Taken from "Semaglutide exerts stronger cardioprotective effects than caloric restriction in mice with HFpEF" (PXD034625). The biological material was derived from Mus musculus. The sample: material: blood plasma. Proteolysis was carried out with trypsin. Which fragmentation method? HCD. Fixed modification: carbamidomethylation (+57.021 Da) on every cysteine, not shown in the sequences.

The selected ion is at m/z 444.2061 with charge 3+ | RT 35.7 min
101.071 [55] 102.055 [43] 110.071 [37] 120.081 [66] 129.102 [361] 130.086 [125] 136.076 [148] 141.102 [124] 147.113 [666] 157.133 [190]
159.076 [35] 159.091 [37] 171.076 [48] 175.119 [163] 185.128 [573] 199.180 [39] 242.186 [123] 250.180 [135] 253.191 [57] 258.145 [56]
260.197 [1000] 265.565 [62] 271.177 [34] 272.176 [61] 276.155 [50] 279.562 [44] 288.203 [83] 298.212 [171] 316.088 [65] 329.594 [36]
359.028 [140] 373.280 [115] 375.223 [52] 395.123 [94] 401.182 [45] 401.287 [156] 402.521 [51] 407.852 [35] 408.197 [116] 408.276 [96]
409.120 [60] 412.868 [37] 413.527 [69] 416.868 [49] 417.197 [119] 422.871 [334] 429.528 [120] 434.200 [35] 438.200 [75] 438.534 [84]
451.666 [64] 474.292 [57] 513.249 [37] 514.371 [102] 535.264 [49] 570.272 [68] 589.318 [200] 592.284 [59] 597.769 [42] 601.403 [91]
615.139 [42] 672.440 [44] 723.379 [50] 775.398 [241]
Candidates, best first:
* M[+15.9949]NEETASLLLR, carrying a potassium ion in place of a proton (+37.956 Da) at an undetermined site 40%
* something else 60%
Neutral mass: 1329.596 Da
Annotated peaks:
175.12: y1
288.20: y2
401.29: y3
514.37: y4
601.40: y5
672.44: y6
535.26: y9 2+
592.28: y10 2+
271.18: y2-NH3
422.87: prec-CH4SO 3+
438.20: prec-H2O 3+
438.53: prec-NH3 3+
102.06: immonium E